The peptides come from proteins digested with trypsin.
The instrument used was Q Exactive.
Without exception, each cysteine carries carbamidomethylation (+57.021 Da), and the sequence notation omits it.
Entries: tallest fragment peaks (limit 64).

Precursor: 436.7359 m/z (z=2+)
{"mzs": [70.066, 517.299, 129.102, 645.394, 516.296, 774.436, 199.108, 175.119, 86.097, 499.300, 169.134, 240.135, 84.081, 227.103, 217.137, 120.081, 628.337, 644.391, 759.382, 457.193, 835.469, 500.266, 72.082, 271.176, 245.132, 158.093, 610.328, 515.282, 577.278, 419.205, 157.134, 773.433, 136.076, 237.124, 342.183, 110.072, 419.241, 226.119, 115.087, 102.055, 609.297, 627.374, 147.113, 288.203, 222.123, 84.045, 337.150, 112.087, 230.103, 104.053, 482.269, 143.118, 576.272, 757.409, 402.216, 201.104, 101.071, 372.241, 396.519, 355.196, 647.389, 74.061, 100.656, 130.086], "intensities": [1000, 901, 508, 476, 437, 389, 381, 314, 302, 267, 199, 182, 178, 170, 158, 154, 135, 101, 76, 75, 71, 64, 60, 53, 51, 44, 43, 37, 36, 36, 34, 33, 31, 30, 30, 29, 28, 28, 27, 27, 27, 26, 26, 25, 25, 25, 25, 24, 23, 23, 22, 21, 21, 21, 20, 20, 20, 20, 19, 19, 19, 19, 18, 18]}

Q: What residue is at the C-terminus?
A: R, that is, arginine.

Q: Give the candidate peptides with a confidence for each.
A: LMEPQVR (high)

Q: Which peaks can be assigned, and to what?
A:
70.066 immonium P
175.119 y1
86.097 immonium L/I
499.300 y4
217.137 a2
628.337 y5
759.382 y6
72.082 immonium V
245.132 b2
158.093 y1-NH3
610.328 y5-H2O
102.055 immonium E
84.045 immonium E-H2O
112.087 immonium R-NH3
104.053 immonium M
482.269 y4-NH3
101.071 immonium Q